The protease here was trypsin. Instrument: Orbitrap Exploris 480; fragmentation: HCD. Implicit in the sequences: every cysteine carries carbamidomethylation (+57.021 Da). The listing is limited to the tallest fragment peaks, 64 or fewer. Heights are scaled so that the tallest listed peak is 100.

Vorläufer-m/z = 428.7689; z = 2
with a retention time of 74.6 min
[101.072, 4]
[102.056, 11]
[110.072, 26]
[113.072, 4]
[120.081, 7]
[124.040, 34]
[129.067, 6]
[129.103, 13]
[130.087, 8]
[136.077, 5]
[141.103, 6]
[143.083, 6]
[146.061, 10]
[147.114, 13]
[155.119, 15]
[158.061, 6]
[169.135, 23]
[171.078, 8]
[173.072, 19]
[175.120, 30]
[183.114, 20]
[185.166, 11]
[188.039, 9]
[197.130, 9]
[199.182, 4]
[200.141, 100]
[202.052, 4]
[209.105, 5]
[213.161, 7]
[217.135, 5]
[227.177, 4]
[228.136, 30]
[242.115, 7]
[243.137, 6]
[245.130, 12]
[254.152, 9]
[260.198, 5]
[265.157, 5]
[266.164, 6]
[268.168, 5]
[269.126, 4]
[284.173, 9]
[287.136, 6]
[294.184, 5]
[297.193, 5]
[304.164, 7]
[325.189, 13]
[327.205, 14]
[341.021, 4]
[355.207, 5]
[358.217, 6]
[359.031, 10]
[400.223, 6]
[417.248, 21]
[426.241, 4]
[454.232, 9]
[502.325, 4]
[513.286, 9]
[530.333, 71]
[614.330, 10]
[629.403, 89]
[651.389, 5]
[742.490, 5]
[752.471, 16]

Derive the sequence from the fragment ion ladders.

Taking the precursor at m/z 428.7689 with its charge of 2+, we get a neutral mass of 855.523 Da.

y series (read from the C-terminus; start 19.018, water plus a proton):
y1 175.120: +156.102 = R
y2 304.164: +129.044 = E
y3 417.248: +113.084 = L/I
y4 530.333: +113.085 = L/I
y5 629.403: +99.070 = V
y6 742.490: +113.087 = L/I
Step from the final y ion to the whole peptide (MH+): 114.04 = N

b ladder, starting at 1.007 for a proton, read from the N-terminus:
b2 228.136: +227.129 = possibly A + R, or L/I + N, or Q + V
b3 327.205: +99.069 = V

Result: NLVLLER, 855.518 Da (calculated). The steps do not tell L from I, so the letters chosen there are not shown by the ladders.

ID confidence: firm
Interpreted peaks:
102.056	imm E
175.120	y1
185.166	LV-CO internal
199.182	LL-CO internal
200.141	a2
213.161	LV internal
227.177	LL internal
228.136	b2
243.137	LE internal
287.136	y2-NH3
304.164	y2
327.205	b3
400.223	y3-NH3
417.248	y3
530.333	y4
629.403	y5
742.490	y6